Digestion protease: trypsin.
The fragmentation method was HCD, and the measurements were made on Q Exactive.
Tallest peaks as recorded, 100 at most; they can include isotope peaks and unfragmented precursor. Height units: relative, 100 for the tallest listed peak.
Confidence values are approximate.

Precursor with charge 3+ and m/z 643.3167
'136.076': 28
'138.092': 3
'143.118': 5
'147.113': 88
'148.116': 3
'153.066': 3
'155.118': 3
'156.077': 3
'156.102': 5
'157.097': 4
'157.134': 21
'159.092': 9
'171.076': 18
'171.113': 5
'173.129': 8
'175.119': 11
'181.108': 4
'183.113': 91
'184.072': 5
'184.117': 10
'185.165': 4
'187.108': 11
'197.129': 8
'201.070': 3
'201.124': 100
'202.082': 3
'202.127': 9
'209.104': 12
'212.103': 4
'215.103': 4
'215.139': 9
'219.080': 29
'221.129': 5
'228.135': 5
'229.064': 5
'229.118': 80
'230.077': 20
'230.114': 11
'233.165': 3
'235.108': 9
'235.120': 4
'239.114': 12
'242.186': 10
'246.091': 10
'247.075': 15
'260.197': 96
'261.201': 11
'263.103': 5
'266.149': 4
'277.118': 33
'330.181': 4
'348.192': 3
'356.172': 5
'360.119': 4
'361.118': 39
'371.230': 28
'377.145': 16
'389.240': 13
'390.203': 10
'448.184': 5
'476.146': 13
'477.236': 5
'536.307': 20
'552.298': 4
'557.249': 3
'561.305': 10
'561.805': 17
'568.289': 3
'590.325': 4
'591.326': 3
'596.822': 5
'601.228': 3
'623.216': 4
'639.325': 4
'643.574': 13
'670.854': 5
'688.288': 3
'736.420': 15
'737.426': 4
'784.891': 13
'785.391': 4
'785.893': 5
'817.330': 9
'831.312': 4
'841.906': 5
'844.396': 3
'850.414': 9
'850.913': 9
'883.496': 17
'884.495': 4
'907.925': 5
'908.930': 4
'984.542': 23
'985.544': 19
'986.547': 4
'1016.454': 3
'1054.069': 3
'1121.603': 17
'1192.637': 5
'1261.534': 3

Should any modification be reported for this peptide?
Negative.

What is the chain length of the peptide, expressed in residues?
Length: 16 residues.

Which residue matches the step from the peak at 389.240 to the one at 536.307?
The spacing comes out at 147.067. That corresponds to phenylalanine (F), residue mass 147.068.

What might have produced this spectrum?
{"LDMNDFAHTFSLFEIK": "confident, 99%"}

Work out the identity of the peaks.
147.113 (y(1) +K), 260.197 (y(2) +I), 389.240 (y(3) +E), 536.307 (y(4) +F), 736.420 (y(6) +SL), 883.496 (y(7) +F), 984.542 (y(8) +T), 1121.603 (y(9) +H), 561.305 (y(9)++), 1192.637 (y(10) +A), 596.822 (y(10)++), 784.891 (y(13)++ +NDF), 850.414 (y(14)++ +M), 907.925 (y(15)++ +D), 229.118 (b(2) +LD), 242.186 (y(2)-H2O), 371.230 (y(3)-H2O), 552.298 (y(9)-H2O++), 841.906 (y(14)-NH3++), 1261.534 (b(11)-H2O), 201.124 (a(2)), 181.108 (internal-AH-CO), 202.082 (internal-ND-CO), 209.104 (internal-AH), 219.080 (internal-DM-CO), 230.077 (internal-ND), 235.108 (internal-FS), 239.114 (internal-HT), 246.091 (internal-MN), 247.075 (internal-DM), 263.103 (internal-DF), 277.118 (internal-FE), 330.181 (internal-FSL-H2O), 348.192 (internal-FSL), 356.172 (internal-FAH), 361.118 (internal-DMN), 377.145 (internal-NDF), 390.203 (internal-LFE), 448.184 (internal-NDFA), 476.146 (internal-DMND), 477.236 (internal-SLFE), 148.116 (y(1) isotope), 202.127 (a(2) isotope), 261.201 (y(2) isotope), 737.426 (y(6) isotope), 785.391 (y(13)++ isotope), 785.893 (y(13)++ 2nd isotope), 850.913 (y(14)++ isotope), 884.495 (y(7) isotope), 985.544 (y(8) isotope), 986.547 (y(8) 2nd isotope)